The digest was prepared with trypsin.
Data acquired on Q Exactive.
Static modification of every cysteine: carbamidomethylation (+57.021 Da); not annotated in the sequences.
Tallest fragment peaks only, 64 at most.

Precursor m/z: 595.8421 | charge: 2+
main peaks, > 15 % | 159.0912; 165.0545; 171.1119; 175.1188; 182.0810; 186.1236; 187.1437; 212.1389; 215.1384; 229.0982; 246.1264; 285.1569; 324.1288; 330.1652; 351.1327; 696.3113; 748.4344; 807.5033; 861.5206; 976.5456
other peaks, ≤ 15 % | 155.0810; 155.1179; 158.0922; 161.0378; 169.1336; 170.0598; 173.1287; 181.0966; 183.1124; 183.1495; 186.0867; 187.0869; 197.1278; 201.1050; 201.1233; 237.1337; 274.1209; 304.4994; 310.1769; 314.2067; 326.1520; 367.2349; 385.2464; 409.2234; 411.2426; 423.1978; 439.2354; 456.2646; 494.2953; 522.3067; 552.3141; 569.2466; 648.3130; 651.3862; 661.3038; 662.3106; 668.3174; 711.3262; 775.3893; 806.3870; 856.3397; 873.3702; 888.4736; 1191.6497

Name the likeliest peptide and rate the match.
TLDLPVYITR
Estimated confidence: 0.99
Runners-up: none in contention

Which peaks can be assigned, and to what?
y1-NH3 158.0922; y1 175.1188; a2 187.1437; b2-H2O 197.1278; b2 215.1384; b3 330.1652; y4 552.3141; y5 651.3862; y6 748.4344; y7 861.5206; y8 976.5456

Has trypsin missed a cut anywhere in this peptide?
None were missed.

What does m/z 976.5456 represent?
The signal at m/z 976.5456 is annotated y8: the last 8 residues (DLPVYITR), charge 1+.

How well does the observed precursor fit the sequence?
The m/z should be 595.8426 in theory, so the error is -0.9 ppm.

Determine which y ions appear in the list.
y1, y4, y5, y6, y7 and y8.